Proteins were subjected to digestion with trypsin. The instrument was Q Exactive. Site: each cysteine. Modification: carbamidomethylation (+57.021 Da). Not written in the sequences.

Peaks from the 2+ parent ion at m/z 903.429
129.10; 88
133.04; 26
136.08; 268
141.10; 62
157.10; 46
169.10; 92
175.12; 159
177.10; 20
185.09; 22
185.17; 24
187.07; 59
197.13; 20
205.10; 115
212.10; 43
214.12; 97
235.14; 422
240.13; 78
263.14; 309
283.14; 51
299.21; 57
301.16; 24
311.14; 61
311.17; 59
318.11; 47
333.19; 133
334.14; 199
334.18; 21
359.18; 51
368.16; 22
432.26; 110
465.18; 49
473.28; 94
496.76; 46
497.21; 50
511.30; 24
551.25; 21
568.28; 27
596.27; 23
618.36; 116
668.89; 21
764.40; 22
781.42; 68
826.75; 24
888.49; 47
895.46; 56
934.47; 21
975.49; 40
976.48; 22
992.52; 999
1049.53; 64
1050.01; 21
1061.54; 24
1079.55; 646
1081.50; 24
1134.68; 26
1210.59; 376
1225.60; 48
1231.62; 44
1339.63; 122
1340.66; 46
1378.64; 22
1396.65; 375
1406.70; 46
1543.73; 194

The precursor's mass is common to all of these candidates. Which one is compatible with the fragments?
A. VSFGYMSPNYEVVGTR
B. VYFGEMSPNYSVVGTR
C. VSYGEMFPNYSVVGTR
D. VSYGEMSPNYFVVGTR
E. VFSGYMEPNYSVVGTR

Candidate B. b and y ion matches: 4 for A, 15 for B, 8 for C, 3 for D and 9 for E.

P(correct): 99%
Peaks accounted for:
* 175.12 = y1
* 333.19 = y3
* 432.26 = y4
* 618.36 = y6
* 781.42 = y7
* 895.46 = y8
* 992.52 = y9
* 496.76 = y9(2+)
* 1079.55 = y10
* 1210.59 = y11
* 1339.63 = y12
* 1396.65 = y13
* 1543.73 = y14
* 263.14 = b2
* 596.27 = b5
* 764.40 = y7-17
* 975.49 = y9-17
* 1061.54 = y10-18
* 1378.64 = y13-18
* 235.14 = a2
* 568.28 = a5
* 129.10 = internal VG-28
* 157.10 = internal VG
* 177.10 = internal FG-28
* 185.09 = internal SP
* 187.07 = internal GE
* 205.10 = internal FG
* 212.10 = internal PN
* 283.14 = internal YF-28
* 311.14 = internal YF
* 318.11 = internal GEM
* 334.14 = internal FGE
* 368.16 = internal YFG
* 465.18 = internal FGEM
* 136.08 = Y immonium